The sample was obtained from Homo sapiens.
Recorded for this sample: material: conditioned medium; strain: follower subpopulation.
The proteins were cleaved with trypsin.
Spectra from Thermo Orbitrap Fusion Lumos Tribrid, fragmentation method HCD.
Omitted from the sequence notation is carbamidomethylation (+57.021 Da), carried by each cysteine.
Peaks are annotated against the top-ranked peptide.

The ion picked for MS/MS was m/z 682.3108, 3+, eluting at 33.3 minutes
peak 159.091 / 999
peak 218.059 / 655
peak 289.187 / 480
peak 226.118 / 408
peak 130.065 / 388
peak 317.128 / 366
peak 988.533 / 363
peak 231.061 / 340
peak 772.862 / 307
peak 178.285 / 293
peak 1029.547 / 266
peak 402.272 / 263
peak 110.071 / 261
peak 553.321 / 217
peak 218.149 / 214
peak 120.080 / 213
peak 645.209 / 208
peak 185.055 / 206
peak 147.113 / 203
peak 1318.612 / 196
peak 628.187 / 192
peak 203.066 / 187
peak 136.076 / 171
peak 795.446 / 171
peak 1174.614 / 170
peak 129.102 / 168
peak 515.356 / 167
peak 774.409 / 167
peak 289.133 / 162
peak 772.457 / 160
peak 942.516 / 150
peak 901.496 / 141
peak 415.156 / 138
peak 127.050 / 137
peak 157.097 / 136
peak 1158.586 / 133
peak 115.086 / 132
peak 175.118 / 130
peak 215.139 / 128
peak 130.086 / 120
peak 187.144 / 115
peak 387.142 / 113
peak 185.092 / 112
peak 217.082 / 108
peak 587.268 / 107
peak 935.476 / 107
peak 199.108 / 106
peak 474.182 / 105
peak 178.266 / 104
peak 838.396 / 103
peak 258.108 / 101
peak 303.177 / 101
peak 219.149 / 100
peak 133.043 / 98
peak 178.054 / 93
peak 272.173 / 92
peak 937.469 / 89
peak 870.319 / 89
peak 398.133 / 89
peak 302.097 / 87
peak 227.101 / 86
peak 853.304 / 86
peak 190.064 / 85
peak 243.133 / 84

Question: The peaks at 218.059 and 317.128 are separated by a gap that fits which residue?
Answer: It works out to 99.069, which fits valine (V) (residue mass 99.068).

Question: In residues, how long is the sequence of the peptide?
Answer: It has 17 residues.

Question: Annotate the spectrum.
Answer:
y1: 175.12
y2: 303.18
y4: 553.32
y6: 795.45
y7: 942.52
y8: 1029.55
y9: 1158.59
y10: 1318.61
y12++: 772.86
b2: 218.06
b3: 317.13
a1: 133.04
a2: 190.06
a3: 289.13
immonium H: 110.07
immonium F: 120.08

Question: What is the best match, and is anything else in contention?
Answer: CGVPSPECESFLEHLQR, probability 99%
Probable second peptide in the scan: DDANNDPQWSEEQLIAAK/3 at m/z 681.98, with y1 147.11, y2 218.15, b2 231.06, y3 289.19, b3 302.10, y4 402.27, y5 515.36, b6 645.21, y7 772.46, b8 870.32, y8 901.50, y9 988.53, y10 1174.61